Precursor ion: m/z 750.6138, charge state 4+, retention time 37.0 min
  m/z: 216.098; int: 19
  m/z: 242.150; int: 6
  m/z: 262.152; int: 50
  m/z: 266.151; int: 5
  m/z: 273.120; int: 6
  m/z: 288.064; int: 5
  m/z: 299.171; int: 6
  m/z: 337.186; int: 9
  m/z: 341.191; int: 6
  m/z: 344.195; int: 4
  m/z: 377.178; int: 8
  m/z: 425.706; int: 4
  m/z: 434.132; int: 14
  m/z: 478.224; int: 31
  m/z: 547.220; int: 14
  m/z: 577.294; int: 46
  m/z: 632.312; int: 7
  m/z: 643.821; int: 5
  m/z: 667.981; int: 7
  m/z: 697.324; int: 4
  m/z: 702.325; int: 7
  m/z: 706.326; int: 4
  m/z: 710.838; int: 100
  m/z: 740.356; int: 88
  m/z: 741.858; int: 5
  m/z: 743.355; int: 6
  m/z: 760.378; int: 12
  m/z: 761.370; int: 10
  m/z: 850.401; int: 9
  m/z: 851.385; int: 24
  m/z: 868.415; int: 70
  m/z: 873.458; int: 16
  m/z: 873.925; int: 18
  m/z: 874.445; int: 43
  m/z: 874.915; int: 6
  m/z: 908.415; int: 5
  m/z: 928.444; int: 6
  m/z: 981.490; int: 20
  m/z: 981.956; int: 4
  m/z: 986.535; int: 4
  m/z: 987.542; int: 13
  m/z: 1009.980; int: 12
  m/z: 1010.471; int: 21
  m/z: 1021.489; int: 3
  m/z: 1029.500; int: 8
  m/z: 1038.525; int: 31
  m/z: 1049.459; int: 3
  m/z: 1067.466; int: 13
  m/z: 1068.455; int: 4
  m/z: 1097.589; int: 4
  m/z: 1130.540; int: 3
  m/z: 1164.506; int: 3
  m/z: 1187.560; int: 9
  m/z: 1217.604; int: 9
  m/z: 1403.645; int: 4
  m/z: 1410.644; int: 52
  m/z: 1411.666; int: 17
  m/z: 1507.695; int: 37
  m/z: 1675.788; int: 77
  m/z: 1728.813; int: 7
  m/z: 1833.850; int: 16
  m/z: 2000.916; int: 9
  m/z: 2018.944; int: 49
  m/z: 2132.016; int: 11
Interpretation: SQKPTSEVAEHSEPPAASQGLQYVTDSR (prob. 0.99)
Mods: none | Molecular formula: C126H199N37O48 | Calculated monoisotopic mass: 2998.4268 Da | Error: -0.2 ppm | Share of listed intensity explained: 66% | Bonds covered: 15 of 27 | Species: Sordaria macrospora | Order not shown by the fragments: S1-Q2, P4-E13, P15-A16, S27-R28
Peak annotations: b2+ (216.098), internal LQ (242.150), y2+ (262.152), internal PPA (266.151), internal SQG (273.120), internal QGL (299.171), internal PPAA (337.186), b3+ (344.195), y3+ (377.178), y7-H2O++ (425.706), y4+ (478.224), y5+ (577.294), b12-H2O++ (632.312), b13-NH3++ (697.324), y6+ (740.356), y7-H2O+ (850.401), y7-NH3+ (851.385), y7+ (868.415), b17++ (873.925), b18-H2O++ (908.415), y8+ (981.490), b20++ (1009.980), y9-NH3+ (1021.489), y9+ (1038.525), b22++ (1130.540), b13+ (1410.644), b14+ (1507.695), b16+ (1675.788), b17-H2O+ (1728.813), b18+ (1833.850), b20-H2O+ (2000.916), b20+ (2018.944), b21+ (2132.016)

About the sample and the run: Species sampled: Sordaria macrospora. Conditions of this sample: strain: R19027 (wild type); genotype: wild type; genome: PRJNA391581; material: mycelium; time: 7 days; medium: BMM liquid medium; method: trypsin digestion, pH 8. Digestion: trypsin.